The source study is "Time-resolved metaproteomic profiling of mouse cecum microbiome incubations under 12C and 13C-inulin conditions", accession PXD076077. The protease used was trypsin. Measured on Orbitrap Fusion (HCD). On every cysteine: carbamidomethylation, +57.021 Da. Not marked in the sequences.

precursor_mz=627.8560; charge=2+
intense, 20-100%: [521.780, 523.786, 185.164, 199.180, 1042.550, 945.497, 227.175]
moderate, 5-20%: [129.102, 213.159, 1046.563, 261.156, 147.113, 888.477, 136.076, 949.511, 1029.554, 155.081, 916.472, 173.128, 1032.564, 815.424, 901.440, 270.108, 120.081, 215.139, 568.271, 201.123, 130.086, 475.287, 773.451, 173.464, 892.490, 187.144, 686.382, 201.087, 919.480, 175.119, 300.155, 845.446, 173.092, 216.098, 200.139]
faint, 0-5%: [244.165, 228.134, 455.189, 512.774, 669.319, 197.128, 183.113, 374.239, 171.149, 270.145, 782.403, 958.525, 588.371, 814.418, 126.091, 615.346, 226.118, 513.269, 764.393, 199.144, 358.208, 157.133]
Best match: LVPGDGQITINK
ID confidence: high, 99%
Other candidates: none
Mods: none; Precursor mass error: -0.4 ppm; Backbone bonds with an ion: 9 of 11; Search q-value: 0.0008; Observed mass: 1253.697 Da
Assigned peaks:
| m/z | ion |
|---|---|
| 521.78 | y10^2 |
| 185.16 | a2 |
| 1042.55 | y10 |
| 945.50 | y9 |
| 129.10 | y1-18 |
| 213.16 | b2 |
| 261.16 | y2 |
| 147.11 | y1 |
| 888.48 | y8 |
| 155.08 | internal PG |
| 270.11 | internal PGD |
| 215.14 | internal IT |
| 568.27 | internal PGDGQI |
| 130.09 | y1-17 |
| 475.29 | y4 |
| 773.45 | y7 |
| 187.14 | internal IT-28 |
| 200.14 | internal IN-28 |
| 228.13 | internal IN |
| 455.19 | internal PGDGQ |
| 512.77 | y10-18^2 |
| 197.13 | internal VP |
| 374.24 | y3 |
| 588.37 | y5 |
| 513.27 | y10-17^2 |